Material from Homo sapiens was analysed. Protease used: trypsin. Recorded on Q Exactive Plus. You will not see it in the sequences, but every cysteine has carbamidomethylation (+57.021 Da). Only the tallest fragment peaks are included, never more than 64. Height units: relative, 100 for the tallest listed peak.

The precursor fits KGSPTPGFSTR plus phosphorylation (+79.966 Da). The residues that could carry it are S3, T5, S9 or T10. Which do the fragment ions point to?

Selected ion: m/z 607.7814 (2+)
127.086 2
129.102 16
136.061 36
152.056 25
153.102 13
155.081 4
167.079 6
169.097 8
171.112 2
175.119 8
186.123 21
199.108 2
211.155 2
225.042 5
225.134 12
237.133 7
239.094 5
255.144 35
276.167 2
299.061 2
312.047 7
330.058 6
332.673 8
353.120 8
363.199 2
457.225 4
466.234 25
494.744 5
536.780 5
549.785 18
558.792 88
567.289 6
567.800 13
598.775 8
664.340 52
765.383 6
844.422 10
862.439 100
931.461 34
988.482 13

It is on S3, making the peptide KGS[Phospho]PTPGFSTR. b_3 at 353.120, y_7 at 765.383 and y_8 at 862.439 will fit S3 but will not fit T5. Checked against b_3 at 353.120, y_6 at 664.340 and y_8 at 862.439: S3 fits, no fit for S9. On the basis of b_3 at 353.120, y_6 at 664.340 and y_8 at 862.439, the site that fits is S3, not T10.

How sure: 0.99
Explained peaks: 862.439 (y_8), 558.792 (precursor-H3PO4²⁺), 664.340 (y_6), 255.144 (b_3-H3PO4), 931.461 (y_9-H3PO4), 466.234 (y_9-H3PO4²⁺), 186.123 (b_2), 988.482 (y_10-H3PO4), 844.422 (y_8-H2O), 598.775 (precursor-H2O²⁺), 353.120 (b_3), 175.119 (y_1), 332.673 (y_6²⁺), 169.097 (b_2-NH3), 567.289 (y_5), 765.383 (y_7), 494.744 (y_10-H3PO4²⁺), 155.081 (internal-PG), 363.199 (y_3), 199.108 (internal-PT), 127.086 (internal-PG-CO), 276.167 (y_2), 171.112 (internal-PT-CO)